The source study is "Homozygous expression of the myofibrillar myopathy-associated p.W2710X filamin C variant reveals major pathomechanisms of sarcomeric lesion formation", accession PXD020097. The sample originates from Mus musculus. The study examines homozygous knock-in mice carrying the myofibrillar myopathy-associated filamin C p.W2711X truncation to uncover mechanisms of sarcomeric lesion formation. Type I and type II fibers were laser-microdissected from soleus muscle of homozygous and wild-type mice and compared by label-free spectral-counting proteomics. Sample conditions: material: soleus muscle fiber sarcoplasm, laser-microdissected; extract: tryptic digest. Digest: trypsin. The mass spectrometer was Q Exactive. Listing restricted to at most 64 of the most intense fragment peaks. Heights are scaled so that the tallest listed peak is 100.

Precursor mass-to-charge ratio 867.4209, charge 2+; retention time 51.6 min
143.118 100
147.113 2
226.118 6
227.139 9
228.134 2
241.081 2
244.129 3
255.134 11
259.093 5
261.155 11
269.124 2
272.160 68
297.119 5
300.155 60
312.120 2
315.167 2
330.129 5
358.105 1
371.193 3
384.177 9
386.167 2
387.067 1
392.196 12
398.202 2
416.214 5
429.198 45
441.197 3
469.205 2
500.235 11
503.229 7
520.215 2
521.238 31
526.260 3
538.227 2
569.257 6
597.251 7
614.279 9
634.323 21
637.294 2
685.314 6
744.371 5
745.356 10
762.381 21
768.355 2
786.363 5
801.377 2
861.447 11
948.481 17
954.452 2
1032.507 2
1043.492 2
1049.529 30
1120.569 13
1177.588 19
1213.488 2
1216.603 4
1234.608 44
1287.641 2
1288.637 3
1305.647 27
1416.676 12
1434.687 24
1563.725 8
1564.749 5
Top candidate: [Carbamidomethyl]-LEEAGGATSVQIEMNK
Confidence in the match: 0.80
Alternatives: none found
Observed mass: 1732.827 Da
Peak assignments:
ion	m/z
y1	147.113
y2	261.155
y3	392.196
y4	521.238
y5	634.323
y6	762.381
y7	861.447
y8	948.481
y9	1049.529
y10	1120.569
y11	1177.588
y12	1234.608
y13	1305.647
y14	1434.687
y15	1563.725
b2	300.155
b3	429.198
b4	500.235
b6	614.279
b7	685.314
b8	786.363
y2-NH3	244.129
y4-H2O	503.229
y6-H2O	744.371
y6-NH3	745.356
y9-NH3	1032.507
y12-H2O	1216.603
y13-H2O	1287.641
y14-H2O	1416.676
b8-H2O	768.355
b10-H2O	954.452
a1	143.118
a2	272.160
int. VQ	228.134
int. EE-H2O	241.081
int. EE	259.093
int. EEA-H2O	312.120
int. SVQ	315.167
int. EEA	330.129
int. QIE	371.193
int. TSVQ	416.214
y13-H2O M+1	1288.637